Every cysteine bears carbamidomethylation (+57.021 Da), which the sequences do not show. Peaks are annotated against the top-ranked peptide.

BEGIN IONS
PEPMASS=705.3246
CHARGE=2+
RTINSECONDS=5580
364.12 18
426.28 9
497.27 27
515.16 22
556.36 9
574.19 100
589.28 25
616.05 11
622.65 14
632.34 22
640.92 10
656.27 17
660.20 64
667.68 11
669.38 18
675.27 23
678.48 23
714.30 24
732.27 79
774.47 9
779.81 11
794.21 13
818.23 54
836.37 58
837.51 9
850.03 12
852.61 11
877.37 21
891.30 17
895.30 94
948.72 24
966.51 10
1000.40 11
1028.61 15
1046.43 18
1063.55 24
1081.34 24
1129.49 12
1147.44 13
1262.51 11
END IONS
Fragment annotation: y3 = 364.12 | y5 = 574.19 | y6 = 675.27 | y7 = 732.27 | y8 = 895.30 | y9 = 966.51 | y10 = 1081.34 | b6 = 515.16 | b9 = 836.37 | b11 = 1046.43 | b12 = 1147.44 | b13 = 1262.51 | y7-H2O = 714.30 | b6-H2O = 497.27 | b7-H2O = 660.20 | b9-H2O = 818.23 | b12-H2O = 1129.49 | b9 13C = 837.51
Peptide call: GASIDAYGTPLTDE (prob. 0.99)
Mods: none
Elemental formula: C60H92N14O25
Mass error: -0.8 ppm
Share of listed intensity explained: 66%
Bonds covered: 9 of 13
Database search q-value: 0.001
From protein: 3-isopropylmalate dehydrogenase (leu1, P18869)
Species: Schizosaccharomyces pombe
Observed mass: 1408.635 Da
Peptide ends: one end was not made by the enzyme

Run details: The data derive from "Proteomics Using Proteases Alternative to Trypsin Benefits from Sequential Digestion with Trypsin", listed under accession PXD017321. The analysed material came from Schizosaccharomyces pombe OY26. Recorded for this sample: strain: oy26; material: whole cell lysate; extract: in-gel digest with GluC. The enzyme used for digestion was Glu-C. For these measurements the instrument was LTQ Orbitrap Elite and fragmentation was done by CID. Fragment tolerance: 0.5 m/z.